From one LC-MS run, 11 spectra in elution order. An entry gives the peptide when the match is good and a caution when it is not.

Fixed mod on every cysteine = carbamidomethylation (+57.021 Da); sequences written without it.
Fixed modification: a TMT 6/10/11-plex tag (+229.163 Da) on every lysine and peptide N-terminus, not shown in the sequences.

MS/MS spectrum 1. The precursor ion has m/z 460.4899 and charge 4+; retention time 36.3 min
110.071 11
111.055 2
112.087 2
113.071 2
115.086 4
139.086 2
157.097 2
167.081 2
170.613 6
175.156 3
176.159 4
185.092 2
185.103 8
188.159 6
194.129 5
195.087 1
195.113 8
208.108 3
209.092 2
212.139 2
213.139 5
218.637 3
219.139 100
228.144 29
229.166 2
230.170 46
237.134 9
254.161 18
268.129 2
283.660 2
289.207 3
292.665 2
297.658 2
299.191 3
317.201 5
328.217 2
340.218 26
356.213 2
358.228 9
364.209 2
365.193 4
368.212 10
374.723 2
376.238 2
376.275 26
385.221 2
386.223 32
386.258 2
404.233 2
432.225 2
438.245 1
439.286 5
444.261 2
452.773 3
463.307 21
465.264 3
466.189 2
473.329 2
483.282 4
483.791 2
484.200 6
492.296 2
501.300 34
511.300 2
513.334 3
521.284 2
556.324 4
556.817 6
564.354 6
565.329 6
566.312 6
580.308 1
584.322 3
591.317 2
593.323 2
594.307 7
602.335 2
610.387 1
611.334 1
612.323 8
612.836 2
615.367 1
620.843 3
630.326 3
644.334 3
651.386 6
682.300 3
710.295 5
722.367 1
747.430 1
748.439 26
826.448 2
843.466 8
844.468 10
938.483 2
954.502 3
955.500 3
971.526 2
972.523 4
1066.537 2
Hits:
1. SS(ph)PEQPRPSTSK | secure, 98%
Modified residues: phosphorylation on S2 | Molecular formula: C69[13C]8H130N19[15N]2O28P | Calculated mass: 1837.9341 Da | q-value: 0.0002
Assignments:
* 230.170 = tag ion
* 501.300 = y7++
* 386.223 = b2-H3PO4
* 376.275 = y1
* 748.439 = y5
* 463.307 = y2
* 612.323 = b4-H3PO4
* 651.386 = y4
* 484.200 = b2
* 564.354 = y3
* 565.329 = y8++
* 556.817 = y8-NH3++
* 317.201 = b1
* 710.295 = b4
* 556.324 = y8-H2O++
* 289.207 = a1
* 452.773 = y6++
* 682.300 = a4
* 620.843 = y9-H2O++
* 112.087 = Imm-R-NH3
* 374.723 = y5++
* 444.261 = y6-NH3++
* 492.296 = y7-H2O++
* 466.189 = b2-H2O
* 438.245 = internal PRPS

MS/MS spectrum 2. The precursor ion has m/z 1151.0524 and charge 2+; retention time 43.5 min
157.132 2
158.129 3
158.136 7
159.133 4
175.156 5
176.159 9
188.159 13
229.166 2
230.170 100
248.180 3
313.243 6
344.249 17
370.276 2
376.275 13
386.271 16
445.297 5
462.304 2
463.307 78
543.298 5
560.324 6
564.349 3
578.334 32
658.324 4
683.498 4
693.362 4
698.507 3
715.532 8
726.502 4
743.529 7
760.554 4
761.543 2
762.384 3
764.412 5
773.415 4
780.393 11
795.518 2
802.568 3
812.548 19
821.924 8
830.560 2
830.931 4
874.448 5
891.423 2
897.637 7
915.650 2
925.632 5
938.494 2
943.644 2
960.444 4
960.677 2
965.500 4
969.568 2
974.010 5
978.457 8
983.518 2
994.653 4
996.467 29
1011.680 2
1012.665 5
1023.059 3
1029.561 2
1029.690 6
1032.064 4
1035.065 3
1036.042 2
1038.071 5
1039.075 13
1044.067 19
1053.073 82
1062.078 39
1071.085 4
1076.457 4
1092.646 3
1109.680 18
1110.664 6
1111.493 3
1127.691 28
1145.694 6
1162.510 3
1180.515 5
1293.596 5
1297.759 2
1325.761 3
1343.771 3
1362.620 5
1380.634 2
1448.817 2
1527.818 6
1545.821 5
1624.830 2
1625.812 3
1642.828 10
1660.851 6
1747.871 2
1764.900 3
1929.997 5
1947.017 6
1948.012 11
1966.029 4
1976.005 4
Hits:
1. RKS(ph)LSDS(ph)ESDDSK | uncertain, 40%
2. RKS(ph)LSDSES(ph)DDSK | outside chance, 30%
3. RKSLS(ph)DSES(ph)DDSK | outside chance, 10%
4. RKSLS(ph)DS(ph)ESDDSK | outside chance, 10%
Too few site-determining ions to place the modification firmly.
Assignments, taking the likeliest candidate:
* 230.170 = tag ion
* 463.307 = y2
* 578.334 = y3
* 1127.691 = b6-H3PO4
* 812.548 = b3-H3PO4
* 386.271 = b1
* 376.275 = y1
* 780.393 = y5
* 978.457 = y7-H3PO4
* 715.532 = a2
* 743.529 = b2
* 560.324 = y3-H2O
* 1012.665 = b5-H3PO4
* 1293.596 = y10-H3PO4
* 1180.515 = y9-H3PO4
* 445.297 = y2-H2O
* 925.632 = b4-H3PO4
* 726.502 = b2-NH3
* 693.362 = y4
* 762.384 = y5-H2O
* 564.349 = b6-H3PO4++
* 891.423 = y6-H2O

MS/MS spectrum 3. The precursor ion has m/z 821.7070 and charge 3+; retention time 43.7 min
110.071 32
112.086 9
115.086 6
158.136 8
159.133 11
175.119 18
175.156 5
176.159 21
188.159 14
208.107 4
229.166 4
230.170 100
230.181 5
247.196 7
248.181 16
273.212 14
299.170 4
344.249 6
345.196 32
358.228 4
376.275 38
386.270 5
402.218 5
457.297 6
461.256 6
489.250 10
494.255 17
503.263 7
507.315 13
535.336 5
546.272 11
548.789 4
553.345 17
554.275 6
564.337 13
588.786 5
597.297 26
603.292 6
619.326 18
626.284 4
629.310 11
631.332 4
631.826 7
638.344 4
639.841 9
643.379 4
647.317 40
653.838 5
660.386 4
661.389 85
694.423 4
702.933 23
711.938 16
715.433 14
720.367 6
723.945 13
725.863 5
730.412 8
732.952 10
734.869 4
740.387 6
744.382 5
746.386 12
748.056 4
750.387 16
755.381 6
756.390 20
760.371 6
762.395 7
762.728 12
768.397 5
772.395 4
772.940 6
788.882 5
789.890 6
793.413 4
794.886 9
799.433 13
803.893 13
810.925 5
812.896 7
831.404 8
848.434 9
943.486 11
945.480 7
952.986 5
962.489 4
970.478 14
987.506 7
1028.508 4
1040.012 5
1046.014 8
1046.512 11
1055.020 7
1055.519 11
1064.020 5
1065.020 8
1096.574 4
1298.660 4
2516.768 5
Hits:
1. DGSGTPSRHS(ph)LSGSS(ph)PGMK | probable, 90%
2. DGSGTPSRHS(ph)LSGS(ph)SPGMK | outside chance, 5%
Too few site-determining ions to place the modification firmly.
Modified residues: phosphorylation on S10 and phosphorylation on S15 | Molecular formula: C89[13C]8H163N27[15N]2O39P2S | Calculated mass: 2462.1068 Da
Assignments, taking the likeliest candidate:
* 230.170 = tag ion
* 661.389 = y4
* 647.317 = b5
* 376.275 = y1
* 110.071 = Imm-H
* 345.196 = b1
* 597.297 = b10-H3PO4++
* 619.326 = a5
* 494.255 = b8++
* 970.478 = b8-NH3
* 507.315 = y2
* 564.337 = y3
* 546.272 = b4
* 629.310 = b5-H2O
* 489.250 = b3
* 112.086 = Imm-R-NH3
* 831.404 = b7
* 730.412 = y5-H3PO4
* 987.506 = b8
* 461.256 = a3
* 554.275 = b9-NH3++
* 725.863 = b13-H3PO4++
* 653.838 = b11-H3PO4++
* 402.218 = b2
* 643.379 = y4-H2O

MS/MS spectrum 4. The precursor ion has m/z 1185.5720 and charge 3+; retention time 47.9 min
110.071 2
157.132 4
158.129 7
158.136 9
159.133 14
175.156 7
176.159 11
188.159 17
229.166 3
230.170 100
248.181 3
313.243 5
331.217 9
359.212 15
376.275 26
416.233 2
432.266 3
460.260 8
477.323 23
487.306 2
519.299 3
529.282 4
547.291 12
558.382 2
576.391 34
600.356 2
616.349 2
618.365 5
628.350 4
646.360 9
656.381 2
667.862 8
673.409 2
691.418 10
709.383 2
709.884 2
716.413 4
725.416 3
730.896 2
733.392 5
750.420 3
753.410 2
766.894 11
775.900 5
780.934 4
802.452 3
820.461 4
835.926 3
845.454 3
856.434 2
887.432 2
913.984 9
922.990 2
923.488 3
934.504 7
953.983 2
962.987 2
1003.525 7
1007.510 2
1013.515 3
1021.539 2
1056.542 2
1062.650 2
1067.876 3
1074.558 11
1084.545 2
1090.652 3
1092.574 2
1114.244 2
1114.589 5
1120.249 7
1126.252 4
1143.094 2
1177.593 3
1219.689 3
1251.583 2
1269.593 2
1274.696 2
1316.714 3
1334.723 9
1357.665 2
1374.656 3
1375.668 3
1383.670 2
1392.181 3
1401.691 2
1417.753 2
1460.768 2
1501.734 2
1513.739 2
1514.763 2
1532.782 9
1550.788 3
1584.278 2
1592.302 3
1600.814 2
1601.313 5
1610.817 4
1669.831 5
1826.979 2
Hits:
1. ETSVSKEDT(ph)DHEEKAS(ph)NEDVTK | secure, 99%
Modified residues: phosphorylation on T9 and phosphorylation on S16 | Molecular formula: C131[13C]16H242N32[15N]4O60P2 | Calculated mass: 3553.6885 Da | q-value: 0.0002
Assignments:
* 230.170 = tag ion
* 576.391 = y3
* 376.275 = y1
* 477.323 = y2
* 359.212 = b1
* 547.291 = b3
* 1074.558 = y8-H3PO4
* 766.894 = b10-H3PO4++
* 691.418 = y4
* 1334.723 = b8
* 646.360 = b4
* 331.217 = a1
* 913.984 = y12-H3PO4++
* 1532.782 = b10-H3PO4
* 460.260 = b2
* 667.862 = b8++
* 1003.525 = y7-H3PO4
* 934.504 = y6
* 618.365 = a4
* 733.392 = b5
* 1669.831 = b11-H3PO4
* 820.461 = y5
* 529.282 = b3-H2O
* 716.413 = y9-H3PO4++
* 628.350 = b4-H2O
* 780.934 = y10-H3PO4++
* 432.266 = a2
* 1219.689 = b7
* 802.452 = y5-H2O
* 1316.714 = b8-H2O
* 1090.652 = b6
* 519.299 = a3
* 845.454 = y11-H3PO4++
* 709.884 = b9-H3PO4++ M+1
* 753.410 = internal HEEK
* 1143.094 = b14-H3PO4++
* 1062.650 = a6
* 1417.753 = b9-H3PO4
* 558.382 = y3-H2O
* 709.383 = b9-H3PO4++
* 673.409 = y4-H2O
* 487.306 = internal KE
* 110.071 = Imm-H
* 616.349 = internal EEK

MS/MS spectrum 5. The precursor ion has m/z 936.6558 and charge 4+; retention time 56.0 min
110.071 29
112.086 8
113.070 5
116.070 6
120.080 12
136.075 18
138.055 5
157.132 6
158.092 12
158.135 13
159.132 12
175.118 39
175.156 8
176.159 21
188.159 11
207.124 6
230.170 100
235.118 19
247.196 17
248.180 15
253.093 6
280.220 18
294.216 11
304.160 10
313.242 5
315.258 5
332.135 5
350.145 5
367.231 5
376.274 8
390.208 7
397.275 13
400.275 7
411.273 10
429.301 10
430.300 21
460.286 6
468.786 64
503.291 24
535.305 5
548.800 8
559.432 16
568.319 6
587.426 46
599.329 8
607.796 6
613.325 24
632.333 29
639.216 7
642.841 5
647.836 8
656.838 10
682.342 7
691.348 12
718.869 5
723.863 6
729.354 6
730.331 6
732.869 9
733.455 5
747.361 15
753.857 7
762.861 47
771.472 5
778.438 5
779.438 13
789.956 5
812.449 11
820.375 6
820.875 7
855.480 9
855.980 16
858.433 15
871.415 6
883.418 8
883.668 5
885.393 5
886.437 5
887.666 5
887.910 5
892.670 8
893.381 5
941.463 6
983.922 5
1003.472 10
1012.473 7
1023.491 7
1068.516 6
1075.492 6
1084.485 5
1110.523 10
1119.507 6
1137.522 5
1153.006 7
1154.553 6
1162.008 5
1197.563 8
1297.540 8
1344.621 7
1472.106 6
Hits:
1. KPHDCESS(ph)TVS(ph)EEDYFSSHRDELQSR | uncertain, 45%
2. KPHDCES(ph)STVS(ph)EEDYFSSHRDELQSR | outside chance, 15%
3. KPHDCESS(ph)T(ph)VSEEDYFSSHRDELQSR | outside chance, 15%
4. KPHDCESST(ph)VS(ph)EEDYFSSHRDELQSR | outside chance, 10%
Too few site-determining ions to place the modification firmly.
Assignments, taking the likeliest candidate:
* 230.170 = tag ion
* 468.786 = b4++
* 762.861 = y12++
* 587.426 = b1
* 175.118 = y1
* 632.333 = y5
* 110.071 = Imm-H
* 503.291 = y4
* 613.325 = b6++
* 235.118 = internal PH
* 136.075 = Imm-Y
* 559.432 = a1
* 747.361 = y6
* 120.080 = Imm-F
* 158.092 = y1-NH3
* 691.348 = b8-H3PO4++
* 294.216 = b1++
* 411.273 = b3++
* 656.838 = b7++
* 1110.523 = y9-NH3
* 548.800 = b5++
* 112.086 = Imm-R-NH3
* 647.836 = b7-H2O++
* 1197.563 = y10-NH3
* 820.875 = y13++ M+1
* 639.216 = internal PHDCE
* 753.857 = y12-H2O++
* 1344.621 = y11-NH3
* 390.208 = y3
* 1023.491 = y8-NH3
* 820.375 = y13++
* 207.124 = internal PH-CO
* 607.796 = y10++
* 253.093 = internal HD
* 729.354 = y6-H2O
* 730.331 = y6-NH3
* 350.145 = internal PHD
* 983.922 = y16-H3PO4++
* 886.437 = y7-NH3

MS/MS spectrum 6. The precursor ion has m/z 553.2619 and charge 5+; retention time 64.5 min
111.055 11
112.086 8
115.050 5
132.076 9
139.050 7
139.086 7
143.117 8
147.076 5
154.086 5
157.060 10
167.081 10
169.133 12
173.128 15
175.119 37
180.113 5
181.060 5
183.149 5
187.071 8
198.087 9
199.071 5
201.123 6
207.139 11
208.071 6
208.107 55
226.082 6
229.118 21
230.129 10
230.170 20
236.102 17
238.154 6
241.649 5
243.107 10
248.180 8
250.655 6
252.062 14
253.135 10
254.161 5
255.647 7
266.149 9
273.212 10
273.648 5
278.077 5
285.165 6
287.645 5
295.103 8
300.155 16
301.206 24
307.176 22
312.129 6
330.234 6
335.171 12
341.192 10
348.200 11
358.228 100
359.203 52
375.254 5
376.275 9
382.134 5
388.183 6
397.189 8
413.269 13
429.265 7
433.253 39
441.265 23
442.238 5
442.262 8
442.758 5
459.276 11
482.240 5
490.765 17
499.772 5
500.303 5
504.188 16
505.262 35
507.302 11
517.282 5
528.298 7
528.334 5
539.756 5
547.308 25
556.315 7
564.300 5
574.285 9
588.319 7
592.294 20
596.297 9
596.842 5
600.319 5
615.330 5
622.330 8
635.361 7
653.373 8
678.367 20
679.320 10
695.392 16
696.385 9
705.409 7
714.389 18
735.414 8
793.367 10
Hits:
1. AGM(ox)SS(ph)NQSISSPVLDAVPRT(ph)PSR | uncertain, 40%
2. AGM(ox)SSNQSISS(ph)PVLDAVPRT(ph)PSR | outside chance, 20%
3. AGM(ox)SSNQS(ph)ISSPVLDAVPRT(ph)PSR | outside chance, 20%
4. AGM(ox)SSNQSIS(ph)SPVLDAVPRT(ph)PSR | outside chance, 10%
Too few site-determining ions to place the modification firmly.
Assignments, taking the likeliest candidate:
* 358.228 = b2
* 359.203 = y3
* 433.253 = y8-H3PO4++
* 175.119 = y1
* 505.262 = b3
* 547.308 = y10-H3PO4++
* 301.206 = b1
* 441.265 = b3-CH4SO
* 592.294 = b4
* 230.170 = tag ion
* 490.765 = y9-H3PO4++
* 300.155 = internal LDA
* 695.392 = y6-H3PO4
* 348.200 = y6-H3PO4++
* 341.192 = y3-H2O
* 793.367 = y6
* 273.212 = a1
* 596.297 = y10++
* 574.285 = b4-H2O
* 397.189 = y6++
* 112.086 = Imm-R-NH3
* 528.298 = b4-CH4SO
* 330.234 = a2
* 388.183 = y6-H2O++
* 442.238 = y4-H3PO4
* 564.300 = a4
* 596.842 = y11-H3PO4++
* 482.240 = y8++
* 539.756 = y9++

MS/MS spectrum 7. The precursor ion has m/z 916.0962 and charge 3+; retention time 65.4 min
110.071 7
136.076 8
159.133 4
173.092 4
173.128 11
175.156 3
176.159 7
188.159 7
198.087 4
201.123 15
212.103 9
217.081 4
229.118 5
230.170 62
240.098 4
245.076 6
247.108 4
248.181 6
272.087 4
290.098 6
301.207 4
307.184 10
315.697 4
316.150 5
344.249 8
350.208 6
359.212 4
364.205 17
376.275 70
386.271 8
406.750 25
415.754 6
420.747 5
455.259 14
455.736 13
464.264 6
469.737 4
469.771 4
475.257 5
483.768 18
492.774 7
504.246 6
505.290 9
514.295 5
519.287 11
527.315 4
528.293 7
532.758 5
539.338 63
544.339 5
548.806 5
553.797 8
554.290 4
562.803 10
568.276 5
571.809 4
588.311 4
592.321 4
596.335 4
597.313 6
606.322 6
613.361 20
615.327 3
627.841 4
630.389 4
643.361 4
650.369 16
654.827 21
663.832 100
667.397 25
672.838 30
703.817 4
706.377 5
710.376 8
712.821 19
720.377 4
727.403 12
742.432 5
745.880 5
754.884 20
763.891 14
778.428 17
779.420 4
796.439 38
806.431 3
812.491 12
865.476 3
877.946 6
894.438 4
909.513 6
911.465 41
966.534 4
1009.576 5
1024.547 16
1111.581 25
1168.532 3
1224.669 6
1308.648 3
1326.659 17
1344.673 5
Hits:
1. RTGS(ph)NISGASS(ph)DISLDEQYK | favoured, 75%
2. RTGS(ph)NIS(ph)GASSDISLDEQYK | outside chance, 10%
3. RTGS(ph)NISGAS(ph)SDISLDEQYK | outside chance, 5%
Too few site-determining ions to place the modification firmly.
Assignments, taking the likeliest candidate:
* 376.275 = y1
* 539.338 = y2
* 230.170 = tag ion
* 911.465 = y5
* 796.439 = y4
* 667.397 = y3
* 1111.581 = y7
* 613.361 = b4-H3PO4
* 712.821 = b12-H3PO4++
* 778.428 = y4-H2O
* 364.205 = b5-H3PO4++
* 1024.547 = y6
* 650.369 = y3-NH3
* 201.123 = internal IS
* 727.403 = b5-H3PO4
* 173.128 = internal IS-CO
* 307.184 = b4-H3PO4++
* 386.271 = b1
* 136.076 = Imm-Y
* 492.774 = b8-H3PO4++
* 528.293 = b9-H3PO4++
* 464.264 = b7-H3PO4++
* 504.246 = b7-H2O++
* 1224.669 = y8
* 245.076 = internal DE
* 544.339 = b3
* 316.150 = internal DIS
* 229.118 = internal DI
* 420.747 = b6-H3PO4++
* 532.758 = b8-H2O++
* 568.276 = b9-H2O++
* 571.809 = b10-H3PO4++
* 894.438 = y5-NH3
* 469.737 = b6++
* 217.081 = internal DE-CO
* 779.420 = y4-NH3
* 527.315 = b3-NH3

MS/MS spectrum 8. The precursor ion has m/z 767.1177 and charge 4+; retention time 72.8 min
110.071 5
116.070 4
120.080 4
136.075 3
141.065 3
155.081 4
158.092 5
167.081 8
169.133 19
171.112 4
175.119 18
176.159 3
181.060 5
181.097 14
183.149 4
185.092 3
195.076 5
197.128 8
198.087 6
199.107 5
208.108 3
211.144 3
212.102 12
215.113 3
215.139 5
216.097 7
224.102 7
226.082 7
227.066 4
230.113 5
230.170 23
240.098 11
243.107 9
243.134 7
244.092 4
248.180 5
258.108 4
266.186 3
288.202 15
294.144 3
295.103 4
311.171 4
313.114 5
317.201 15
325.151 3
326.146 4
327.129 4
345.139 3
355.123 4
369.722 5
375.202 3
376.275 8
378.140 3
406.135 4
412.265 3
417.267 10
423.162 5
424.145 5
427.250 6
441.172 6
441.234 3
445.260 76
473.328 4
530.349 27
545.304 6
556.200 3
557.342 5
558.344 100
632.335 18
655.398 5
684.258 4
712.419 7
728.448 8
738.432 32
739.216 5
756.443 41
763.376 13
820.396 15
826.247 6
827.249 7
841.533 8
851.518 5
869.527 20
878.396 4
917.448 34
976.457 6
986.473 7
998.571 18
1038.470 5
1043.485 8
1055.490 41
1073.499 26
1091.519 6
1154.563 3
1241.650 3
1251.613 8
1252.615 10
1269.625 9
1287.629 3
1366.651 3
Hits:
1. SQLPTLEQDGGTQNPVSS(ph)PGMSQELR | probable, 90%
Modified residues: phosphorylation on S18 | Molecular formula: C121[13C]4H207N35[15N]O49PS | Calculated mass: 3064.4375 Da
Assignments:
* 558.344 = b3
* 445.260 = b2
* 756.443 = b5
* 917.448 = y8
* 738.432 = b5-H2O
* 530.349 = a3
* 1073.499 = y10-H3PO4
* 230.170 = tag ion
* 869.527 = b6
* 169.133 = internal PV-CO
* 632.335 = y5
* 998.571 = b7
* 175.119 = y1
* 288.202 = y2
* 317.201 = b1
* 820.396 = y7
* 181.097 = internal PT-H2O
* 763.376 = y6
* 212.102 = internal NP
* 240.098 = internal EQ-H2O
* 417.267 = a2
* 243.107 = internal QN
* 1269.625 = y12-H3PO4
* 728.448 = a5
* 197.128 = internal PV
* 841.533 = a6
* 986.473 = y9-H3PO4
* 243.134 = internal LE
* 216.097 = internal SQ
* 545.304 = y4
* 198.087 = internal SQ-H2O
* 427.250 = b2-H2O
* 230.113 = internal TQ
* 215.139 = internal TL
* 199.107 = internal PT
* 158.092 = y1-NH3
* 851.518 = b6-H2O
* 655.398 = b4
* 244.092 = internal QD
* 183.149 = internal LP-CO
* 171.112 = internal PT-CO
* 258.108 = internal EQ
* 311.171 = internal NPV
* 327.129 = internal SQE-H2O
* 155.081 = internal PG
* 215.113 = internal QN-CO
* 211.144 = internal LP
* 441.234 = internal PTLE
* 345.139 = internal SQE
* 1241.650 = b9

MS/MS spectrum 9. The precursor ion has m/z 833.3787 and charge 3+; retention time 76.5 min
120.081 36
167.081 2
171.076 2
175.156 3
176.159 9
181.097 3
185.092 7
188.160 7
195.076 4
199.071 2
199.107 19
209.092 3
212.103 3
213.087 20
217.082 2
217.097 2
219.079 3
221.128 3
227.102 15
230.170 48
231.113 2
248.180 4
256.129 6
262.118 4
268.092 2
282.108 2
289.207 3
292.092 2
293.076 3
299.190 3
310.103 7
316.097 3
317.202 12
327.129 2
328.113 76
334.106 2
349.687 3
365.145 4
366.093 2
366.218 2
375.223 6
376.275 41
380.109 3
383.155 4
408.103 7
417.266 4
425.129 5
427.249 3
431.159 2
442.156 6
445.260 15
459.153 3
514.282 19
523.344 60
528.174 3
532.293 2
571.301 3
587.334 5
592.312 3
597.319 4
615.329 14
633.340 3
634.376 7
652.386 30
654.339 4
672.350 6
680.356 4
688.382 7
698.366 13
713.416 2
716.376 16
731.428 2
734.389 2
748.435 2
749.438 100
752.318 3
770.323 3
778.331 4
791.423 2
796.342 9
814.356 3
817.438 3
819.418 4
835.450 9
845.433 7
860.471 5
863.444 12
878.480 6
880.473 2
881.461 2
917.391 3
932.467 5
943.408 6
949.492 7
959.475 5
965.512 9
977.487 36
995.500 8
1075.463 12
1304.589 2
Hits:
1. SQSTT(ph)FNPDDMSEPEFK | uncertain, 60%
2. SQST(ph)TFNPDDMSEPEFK | outside chance, 25%
3. SQS(ph)TTFNPDDMSEPEFK | outside chance, 10%
Too few site-determining ions to place the modification firmly.
Assignments, taking the likeliest candidate:
* 749.438 = y4
* 328.113 = internal PDD
* 523.344 = y2
* 230.170 = tag ion
* 376.275 = y1
* 977.487 = b7-H3PO4
* 120.081 = Imm-F
* 652.386 = y3
* 213.087 = internal PD
* 199.107 = internal EP-CO
* 514.282 = b3-H2O
* 716.376 = b5-H3PO4
* 445.260 = b2
* 227.102 = internal EP
* 615.329 = b4-H2O
* 1075.463 = b7
* 863.444 = b6-H3PO4
* 317.202 = b1
* 796.342 = b5-H2O
* 965.512 = y6
* 634.376 = y3-H2O
* 185.092 = internal PD-CO
* 442.156 = internal NPDD
* 375.223 = y4++
* 943.408 = b6-H2O
* 878.480 = y5
* 860.471 = y5-H2O
* 262.118 = internal FN
* 417.266 = a2
* 209.092 = internal EP-H2O
* 289.207 = a1
* 219.079 = internal MS
* 427.249 = b2-H2O
* 212.103 = internal NP
* 316.097 = internal DMS-H2O
* 633.340 = b4
* 814.356 = b5
* 459.153 = internal PDDM
* 217.082 = internal SE
* 1304.589 = b10-H3PO4
* 731.428 = y4-H2O
* 334.106 = internal DMS
* 366.218 = y4-H2O++
* 532.293 = b3
* 199.071 = internal SE-H2O
* 327.129 = internal NPD

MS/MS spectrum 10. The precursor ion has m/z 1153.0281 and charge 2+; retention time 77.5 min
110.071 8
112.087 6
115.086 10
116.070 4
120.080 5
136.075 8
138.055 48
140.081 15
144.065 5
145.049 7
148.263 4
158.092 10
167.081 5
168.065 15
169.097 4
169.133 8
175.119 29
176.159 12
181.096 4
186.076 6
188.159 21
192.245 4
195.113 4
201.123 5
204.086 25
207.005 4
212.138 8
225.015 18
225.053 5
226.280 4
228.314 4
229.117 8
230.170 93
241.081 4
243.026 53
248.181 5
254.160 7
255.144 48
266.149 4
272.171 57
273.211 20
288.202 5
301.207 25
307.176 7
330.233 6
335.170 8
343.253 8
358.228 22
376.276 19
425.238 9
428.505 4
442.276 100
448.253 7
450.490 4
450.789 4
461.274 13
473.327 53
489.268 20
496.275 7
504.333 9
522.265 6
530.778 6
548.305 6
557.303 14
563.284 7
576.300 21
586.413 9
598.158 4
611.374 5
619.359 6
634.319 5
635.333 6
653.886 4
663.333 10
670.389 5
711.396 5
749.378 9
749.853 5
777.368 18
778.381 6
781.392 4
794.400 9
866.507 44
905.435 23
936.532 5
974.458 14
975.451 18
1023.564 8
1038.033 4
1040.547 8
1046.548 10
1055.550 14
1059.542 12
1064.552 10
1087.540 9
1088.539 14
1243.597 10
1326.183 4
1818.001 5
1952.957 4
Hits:
1. AGMSSNQS(ph)ISS(ph)PVLDAVPR | uncertain, 55%
2. AGMSSNQSIS(ph)S(ph)PVLDAVPR | outside chance, 30%
3. AGMSSNQS(ph)IS(ph)SPVLDAVPR | outside chance, 10%
Too few site-determining ions to place the modification firmly.
Assignments, taking the likeliest candidate:
* 442.276 = y4
* 230.170 = tag ion
* 272.171 = y2
* 255.144 = y2-NH3
* 866.507 = y8
* 175.119 = y1
* 301.207 = b1
* 905.435 = b7
* 358.228 = b2
* 576.300 = b4
* 273.211 = a1
* 489.268 = b3
* 777.368 = b6
* 557.303 = y5
* 974.458 = b8-H3PO4
* 461.274 = a3
* 663.333 = b5
* 158.092 = y1-NH3
* 1087.540 = b9-H3PO4
* 749.378 = a6
* 425.238 = internal PVLD
* 254.160 = y2-H2O
* 496.275 = internal PVLDA
* 548.305 = a4
* 112.087 = Imm-R-NH3
* 330.233 = a2
* 635.333 = a5
* 670.389 = y6

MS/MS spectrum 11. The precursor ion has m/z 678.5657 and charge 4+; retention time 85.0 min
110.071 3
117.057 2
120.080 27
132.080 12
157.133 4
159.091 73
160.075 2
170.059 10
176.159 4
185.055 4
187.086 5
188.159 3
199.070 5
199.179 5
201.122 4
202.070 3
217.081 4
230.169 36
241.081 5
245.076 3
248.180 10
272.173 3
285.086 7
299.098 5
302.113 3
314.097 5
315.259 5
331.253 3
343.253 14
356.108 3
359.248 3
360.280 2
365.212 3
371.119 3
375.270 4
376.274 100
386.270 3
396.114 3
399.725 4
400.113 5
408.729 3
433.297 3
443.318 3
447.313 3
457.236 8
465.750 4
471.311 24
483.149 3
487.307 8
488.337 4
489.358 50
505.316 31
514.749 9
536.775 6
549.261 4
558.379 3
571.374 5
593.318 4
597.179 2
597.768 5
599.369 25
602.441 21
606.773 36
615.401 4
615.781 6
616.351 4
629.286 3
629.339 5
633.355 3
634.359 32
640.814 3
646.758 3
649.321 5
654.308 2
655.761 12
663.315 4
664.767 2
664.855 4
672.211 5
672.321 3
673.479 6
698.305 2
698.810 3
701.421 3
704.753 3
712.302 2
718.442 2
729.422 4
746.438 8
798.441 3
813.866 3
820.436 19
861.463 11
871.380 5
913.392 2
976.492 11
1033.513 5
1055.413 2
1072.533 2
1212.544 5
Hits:
1. RGTGQS(ph)DDS(ph)DIWDDTALIK | favoured, 65%
2. RGTGQS(ph)DDSDIWDDT(ph)ALIK | outside chance, 35%
Too few site-determining ions to place the modification firmly.
Assignments, taking the likeliest candidate:
* 376.274 = y1
* 159.091 = Imm-W
* 489.358 = y2
* 230.169 = tag ion
* 602.441 = y3
* 655.761 = b10-H3PO4++
* 514.749 = b8-H3PO4++
* 457.236 = b7-H3PO4++
* 673.479 = y4
* 729.422 = b5
* 399.725 = b6-H3PO4++
* 798.441 = b6-H3PO4
* 359.248 = y1-NH3
* 365.212 = b5++
* 704.753 = b10++
* 386.270 = b1
* 396.114 = internal S(ph)DI
* 701.421 = a5
* 1055.413 = b16++
* 712.302 = b11-H3PO4++

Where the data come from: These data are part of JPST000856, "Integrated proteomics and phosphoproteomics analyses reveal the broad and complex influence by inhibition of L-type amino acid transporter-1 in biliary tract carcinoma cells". Biological source: Homo sapiens. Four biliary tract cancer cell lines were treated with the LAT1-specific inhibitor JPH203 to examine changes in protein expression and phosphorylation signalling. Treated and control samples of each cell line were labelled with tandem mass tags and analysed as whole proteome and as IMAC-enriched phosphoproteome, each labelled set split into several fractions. Protease used: trypsin. Instrument | Q Exactive.